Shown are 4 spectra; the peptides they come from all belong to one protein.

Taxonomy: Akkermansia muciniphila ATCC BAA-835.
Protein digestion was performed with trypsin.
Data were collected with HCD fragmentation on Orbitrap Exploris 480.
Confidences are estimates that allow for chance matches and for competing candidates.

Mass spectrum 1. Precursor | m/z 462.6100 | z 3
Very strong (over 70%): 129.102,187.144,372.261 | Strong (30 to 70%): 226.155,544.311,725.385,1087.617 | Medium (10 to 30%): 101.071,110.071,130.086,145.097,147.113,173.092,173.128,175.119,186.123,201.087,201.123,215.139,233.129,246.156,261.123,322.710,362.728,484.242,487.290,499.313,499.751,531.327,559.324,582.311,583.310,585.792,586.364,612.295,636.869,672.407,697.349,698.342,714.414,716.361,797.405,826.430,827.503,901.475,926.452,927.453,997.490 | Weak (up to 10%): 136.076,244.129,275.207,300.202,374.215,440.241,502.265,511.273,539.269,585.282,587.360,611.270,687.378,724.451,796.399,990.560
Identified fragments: y1 +K at 147.113, y2 +K at 275.207, y3 +P at 372.261, y4 +D at 487.290, y6 +QV at 714.414, y7 +I at 827.503, y8 +Y at 990.560, y9 +P at 1087.617, y9++ at 544.311, y11++ +GK at 636.869, b5 at 559.324, b6 +I at 672.407, y1-H2O at 129.102, y1-NH3 at 130.086, a5 at 531.327, int. PYIQ at 502.265, int. PYIQVD at 716.361, imm Q at 101.071, imm Y at 136.076
ID: IGKPYIQVDPKK (0.99)
Probable second peptide in the scan: VTLQSSYK/2 at m/z 463.25, with b2 at 201.123, y4 at 484.242, y5 at 612.295, y6 at 725.385, y7 at 826.430

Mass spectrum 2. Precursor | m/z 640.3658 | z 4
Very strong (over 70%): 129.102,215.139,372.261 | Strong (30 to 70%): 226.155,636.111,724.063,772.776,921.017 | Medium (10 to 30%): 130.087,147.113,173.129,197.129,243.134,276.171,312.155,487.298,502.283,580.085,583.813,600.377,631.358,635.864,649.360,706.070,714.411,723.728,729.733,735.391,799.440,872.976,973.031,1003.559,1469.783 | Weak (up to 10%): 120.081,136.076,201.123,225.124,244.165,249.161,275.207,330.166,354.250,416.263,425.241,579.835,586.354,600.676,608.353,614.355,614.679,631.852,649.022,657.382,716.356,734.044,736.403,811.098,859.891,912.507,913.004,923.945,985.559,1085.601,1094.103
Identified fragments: y1 +K at 147.113, y2 +K at 275.207, y3 +P at 372.261, y5 +VD at 586.354, y6 +Q at 714.411, y10++ at 608.353, y16++ at 921.017, y16+++ at 614.355, y18+++ +FK at 706.070, y20+++ +SI at 772.776, y20++++ at 579.835, b2 +EI at 243.134, b3 +S at 330.166, b19++ at 1094.103, b19+++ at 729.733, y1-H2O at 129.102, y1-NH3 at 130.087, y3-H2O at 354.250, y16-NH3++ at 912.507, b2-H2O at 225.124, b3-H2O at 312.155, b4-H2O at 425.241, a2 at 215.139, p-H2O++++ at 635.864, p-NH3++++ at 636.111, int. IS-CO at 173.129, int. IS at 201.123, int. KP at 226.155, int. FK at 276.171, imm F at 120.081, imm Y at 136.076, y20++++ 13C at 580.085, y16-NH3++ 13C at 913.004
ID: EISIFKPSDRIGKPYIQVDPKK (0.99)

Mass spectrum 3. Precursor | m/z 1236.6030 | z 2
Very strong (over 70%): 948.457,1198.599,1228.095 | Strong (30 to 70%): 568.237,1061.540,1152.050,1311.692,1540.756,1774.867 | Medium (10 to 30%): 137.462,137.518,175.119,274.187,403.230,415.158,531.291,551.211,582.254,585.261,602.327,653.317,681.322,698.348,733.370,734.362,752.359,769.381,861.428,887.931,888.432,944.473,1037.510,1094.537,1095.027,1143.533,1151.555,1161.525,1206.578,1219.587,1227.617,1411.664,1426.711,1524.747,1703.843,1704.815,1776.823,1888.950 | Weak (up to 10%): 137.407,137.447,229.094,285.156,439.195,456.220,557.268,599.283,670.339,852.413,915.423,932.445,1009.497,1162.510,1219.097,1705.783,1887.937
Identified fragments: y1 +R at 175.119, y2 +V at 274.187, y3 +E at 403.230, y4 +Q at 531.291, y5 +A at 602.327, y6 +M at 733.370, y7 +Q at 861.428, y8 +S at 948.457, y9 +L at 1061.540, y10 +H at 1198.599, y11 +I at 1311.692, y12 +D at 1426.711, y13 +N at 1540.756, y14 +Y at 1703.843, y14++ at 852.413, y15 +A at 1774.867, y15++ at 887.931, y16 +I at 1887.937, y16++ at 944.473, y18++ +GE at 1037.510, y19++ +N at 1094.537, y20++ +N at 1151.555, b3 +AVN at 285.156, b5 +NG at 456.220, b6 +E at 585.261, b7 +I at 698.348, b8 +A at 769.381, b9 +Y at 932.445, b11 +ND at 1161.525, b13 +IH at 1411.664, b14 +L at 1524.747, b5-NH3 at 439.195, b6-NH3 at 568.237, b7-NH3 at 681.322, b8-NH3 at 752.359, b9-NH3 at 915.423, a6 at 557.268, p-NH3++ at 1228.095, int. NN at 229.094, int. NNGE at 415.158, y15++ 13C at 888.432, y20++ 13C at 1152.050, y16 13C at 1888.950
ID: AVNNGEIAYNDIHLSQMAQEVR (0.99)

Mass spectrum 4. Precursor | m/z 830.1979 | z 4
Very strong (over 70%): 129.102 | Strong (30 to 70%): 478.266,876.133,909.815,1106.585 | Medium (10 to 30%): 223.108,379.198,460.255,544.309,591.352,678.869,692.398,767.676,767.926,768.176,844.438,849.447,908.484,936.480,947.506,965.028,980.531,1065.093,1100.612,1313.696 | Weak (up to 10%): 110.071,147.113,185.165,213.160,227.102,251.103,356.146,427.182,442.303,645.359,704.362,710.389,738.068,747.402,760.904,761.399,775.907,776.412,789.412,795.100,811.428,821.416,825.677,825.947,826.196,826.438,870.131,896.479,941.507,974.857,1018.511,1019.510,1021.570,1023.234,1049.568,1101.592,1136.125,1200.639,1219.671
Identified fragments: y1 +K at 147.113, y6 at 544.309, y7 +T at 645.359, y9 +GF at 849.447, y10 +S at 936.480, y11 +L at 1049.568, y12 +G at 1106.585, y13 +I at 1219.671, y14++ +H at 678.869, y15++ +H at 747.402, y16++ +G at 775.907, y17++ +H at 844.438, y18++ +K at 908.484, y19++ +I at 965.028, y20++ +L at 1021.570, y21++ +S at 1065.093, y21+++ at 710.389, y22++ +A at 1100.612, y23++ +A at 1136.125, y24++ +E at 1200.639, y26++ +PE at 1313.696, y26+++ at 876.133, y27+++ +T at 909.815, y28+++ +L at 947.506, y29+++ +V at 980.531, y30+++ +K at 1023.234, y30++++ at 767.676, b2 +SY at 251.103, b3 +K at 379.198, b4 +V at 478.266, b5 +L at 591.352, b6 +T at 692.398, b20+++ at 738.068, y1-H2O at 129.102, b4-H2O at 460.255, a2 at 223.108, p-NH3++++ at 825.947, int. VL-CO at 185.165, int. VL at 213.160, int. PE at 227.102, int. PEE at 356.146, int. PEEA at 427.182, int. KVLT at 442.303, imm H at 110.071, y30++++ 13C at 767.926, y30++++ 13C2 at 768.176, y16++ 13C at 776.412, p-NH3++++ 13C at 826.196
ID: SYKVLTPEEAASLIKHGHHIGLSGFTPAGTAK (0.99)

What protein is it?
Succinate CoA transferase (Amuc_0206, B2UMA1).

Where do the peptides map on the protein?
SYKVLTPEEAASLIKHGHHIGLSGFTPAGTAK (2-33), AVNNGEIAYNDIHLSQMAQEVR (92-113), EISIFKPSDRIGKPYIQVDPKK (184-205), IGKPYIQVDPKK (194-205).

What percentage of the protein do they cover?
Of 498 residues, they cover 76 (15%).